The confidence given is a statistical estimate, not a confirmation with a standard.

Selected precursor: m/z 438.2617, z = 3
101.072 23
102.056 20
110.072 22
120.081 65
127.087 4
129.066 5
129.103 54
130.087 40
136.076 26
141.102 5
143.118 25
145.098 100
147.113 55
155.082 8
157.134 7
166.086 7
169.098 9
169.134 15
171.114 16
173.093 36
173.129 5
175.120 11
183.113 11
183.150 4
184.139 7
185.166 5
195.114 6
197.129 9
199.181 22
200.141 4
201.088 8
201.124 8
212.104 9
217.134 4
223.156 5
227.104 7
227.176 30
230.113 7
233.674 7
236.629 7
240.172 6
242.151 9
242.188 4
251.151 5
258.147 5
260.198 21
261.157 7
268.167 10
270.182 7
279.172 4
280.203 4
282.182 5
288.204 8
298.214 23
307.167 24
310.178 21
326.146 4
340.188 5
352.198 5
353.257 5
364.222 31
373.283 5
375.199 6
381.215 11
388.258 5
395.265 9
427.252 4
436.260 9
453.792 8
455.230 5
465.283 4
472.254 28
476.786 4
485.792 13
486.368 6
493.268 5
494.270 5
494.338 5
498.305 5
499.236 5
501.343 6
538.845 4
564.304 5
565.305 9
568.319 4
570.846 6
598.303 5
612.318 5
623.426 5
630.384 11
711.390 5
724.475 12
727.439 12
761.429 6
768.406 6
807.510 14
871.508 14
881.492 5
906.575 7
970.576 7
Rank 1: TAGLVM[+15.9949]THLILK (99%)
Calculated mass: 1311.7584 Da | Precursor mass error: +3.7 ppm | Protein match: Condensin complex subunit 1 (NCAPD2, Q15021) | Protein positions: 1111-1122 | Precursor neutral mass: 1311.763 Da
Peak assignments:
immonium H	110.07
y1-H2O	129.10
y1-NH3	130.09
a2	145.10
y1	147.11
b2-H2O	155.08
b2	173.09
b3-H2O	212.10
b3	230.11
int. AGL	242.15
y2-H2O	242.19
y2	260.20
int. GLV	270.18
int. THL	352.20
y3	373.28
y7-H2O++	427.25
y7++	436.26
y8-CH4SO++	453.79
int. THLI	465.28
y8-H2O++	476.79
y8++	485.79
y4	486.37
int. M[+15.9949]THL	499.24
y10-CH4SO++	538.85
y10++	570.85
y5	623.43
y6	724.48
y7-CH4SO	807.51
y7	871.51
y8-CH4SO	906.58
y8	970.58

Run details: This one is from Homo sapiens. Sample conditions: strain: U-2 OS; material: cells. Proteolysis was carried out with trypsin. Acquisition details: instrument Q Exactive HF, fragmentation HCD.